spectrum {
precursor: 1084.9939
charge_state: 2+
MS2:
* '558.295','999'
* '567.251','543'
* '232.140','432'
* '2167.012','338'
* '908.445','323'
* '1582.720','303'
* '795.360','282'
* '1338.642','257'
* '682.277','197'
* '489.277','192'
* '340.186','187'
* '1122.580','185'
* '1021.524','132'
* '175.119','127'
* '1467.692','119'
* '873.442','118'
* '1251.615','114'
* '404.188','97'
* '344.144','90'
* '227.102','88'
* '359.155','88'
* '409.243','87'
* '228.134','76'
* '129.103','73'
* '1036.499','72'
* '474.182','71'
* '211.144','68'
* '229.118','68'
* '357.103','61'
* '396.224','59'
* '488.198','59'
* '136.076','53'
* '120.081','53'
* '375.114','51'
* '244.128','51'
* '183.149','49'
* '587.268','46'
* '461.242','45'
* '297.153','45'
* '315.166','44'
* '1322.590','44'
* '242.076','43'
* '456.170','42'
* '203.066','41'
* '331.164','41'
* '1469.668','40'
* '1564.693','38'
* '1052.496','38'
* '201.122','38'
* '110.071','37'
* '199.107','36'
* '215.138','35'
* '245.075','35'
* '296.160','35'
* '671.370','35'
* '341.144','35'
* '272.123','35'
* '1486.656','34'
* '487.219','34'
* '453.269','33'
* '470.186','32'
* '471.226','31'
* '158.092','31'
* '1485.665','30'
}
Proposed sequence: LN[Deamidated]DSGVDESETIILDYGDGR
Certainty: 95%
Modifications: deamidation on N2
Molecular formula: C90H141N23O39
Theoretical neutral mass: 2167.9757 Da
Mass error: -1.1 ppm
Bond coverage: 16 of 19
Protein: Trans-1,2-dihydrobenzene-1,2-diol dehydrogenase (SFRICE_009594, A0A2H1VG95)
Organism: Spodoptera frugiperda
Precursor neutral mass: 2167.973 Da
Residues the ladder does not order: L1-N2, S4-G5, G17-D18
Ion assignments:
* 136.076 = Imm-Y
* 158.092 = y1-NH3
* 175.119 = y1
* 201.122 = a2
* 203.066 = internal-DS
* 215.138 = internal-TI
* 229.118 = b2
* 232.140 = y2
* 244.128 = internal-SGV
* 245.075 = internal-DE
* 272.123 = internal-GVD
* 344.144 = b3
* 359.155 = internal-DSGV
* 375.114 = internal-N[Deamidated]DSG
* 404.188 = y4
* 470.186 = b5-H2O
* 488.198 = b5
* 567.251 = y5
* 587.268 = b6
* 682.277 = y6
* 795.360 = y7
* 908.445 = y8
* 1021.524 = y9
* 1122.580 = y10
* 1251.615 = y11
* 1338.642 = y12
* 1467.692 = y13
* 1582.720 = y14

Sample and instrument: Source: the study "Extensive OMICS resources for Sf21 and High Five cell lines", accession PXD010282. The study covers Spodoptera frugiperda and Trichoplusia ni. Sample conditions: strain: Sf21; material: cells; extract: tryptic peptides, high pH reversed-phase prefractionated; method: MaxQuant Andromeda peak list, HCD FTMS. Proteolysis was carried out with trypsin. Fragment m/z values are singly charged equivalents where a charge could be assigned, and as recorded otherwise.